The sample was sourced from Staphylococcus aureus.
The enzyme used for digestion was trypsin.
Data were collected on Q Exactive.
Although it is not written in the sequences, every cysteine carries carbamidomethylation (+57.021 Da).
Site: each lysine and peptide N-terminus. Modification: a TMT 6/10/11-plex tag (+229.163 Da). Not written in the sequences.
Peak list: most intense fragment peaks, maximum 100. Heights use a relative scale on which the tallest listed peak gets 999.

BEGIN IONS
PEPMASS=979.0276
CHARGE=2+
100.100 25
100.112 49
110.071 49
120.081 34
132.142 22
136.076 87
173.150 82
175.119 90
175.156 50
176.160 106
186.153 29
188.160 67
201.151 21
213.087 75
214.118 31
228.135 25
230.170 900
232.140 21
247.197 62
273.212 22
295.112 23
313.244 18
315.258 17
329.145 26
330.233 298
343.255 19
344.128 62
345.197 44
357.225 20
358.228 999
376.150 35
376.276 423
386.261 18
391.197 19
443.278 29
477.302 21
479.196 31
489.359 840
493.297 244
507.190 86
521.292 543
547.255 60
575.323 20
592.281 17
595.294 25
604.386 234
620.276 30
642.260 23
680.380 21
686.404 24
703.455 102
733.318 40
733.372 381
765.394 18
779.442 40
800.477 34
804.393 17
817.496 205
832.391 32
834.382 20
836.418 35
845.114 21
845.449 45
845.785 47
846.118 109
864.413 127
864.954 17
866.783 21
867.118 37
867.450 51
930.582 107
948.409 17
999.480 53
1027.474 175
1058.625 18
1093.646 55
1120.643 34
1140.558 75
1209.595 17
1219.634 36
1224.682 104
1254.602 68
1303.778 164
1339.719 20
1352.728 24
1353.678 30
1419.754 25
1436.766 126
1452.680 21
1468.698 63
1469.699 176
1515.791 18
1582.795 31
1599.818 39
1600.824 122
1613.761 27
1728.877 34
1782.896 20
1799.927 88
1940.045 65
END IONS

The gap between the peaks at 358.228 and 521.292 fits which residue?
The gap amounts to 163.064; the matching residue is tyrosine (Y) at residue mass 163.063.

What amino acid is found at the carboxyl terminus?
Lysine, i.e. K.

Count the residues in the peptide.
The peptide is 12 residues long.

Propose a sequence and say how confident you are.
- QYPDMYINVDLK (confidence 99%)

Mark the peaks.
Y immonium 136.076; int PD 213.087; int NV 214.118; int IN 228.135; tag ion 230.170; int MY 295.112; int NVD 329.145; a1 330.233; int PDM 344.128; b1 358.228; int YPD 376.150; y1 376.276; int YIN 391.197; y2 489.359; a2 493.297; int YPDM 507.190; b2 521.292; y3 604.386; int PDMYI 620.276; y4 703.455; b4 733.372; y5-NH3 800.477; y5 817.496; a5 836.418; b5 864.413; y6 930.582; a6 999.480; b6 1027.474; y7 1093.646; b7 1140.558; y8 1224.682; b8 1254.602; y9 1339.719; b9 1353.678; y10 1436.766; b10 1468.698; y11-NH3 1582.795; y11 1599.818

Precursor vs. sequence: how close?
Using the theoretical m/z of 979.0289, one obtains an error of -1.3 ppm.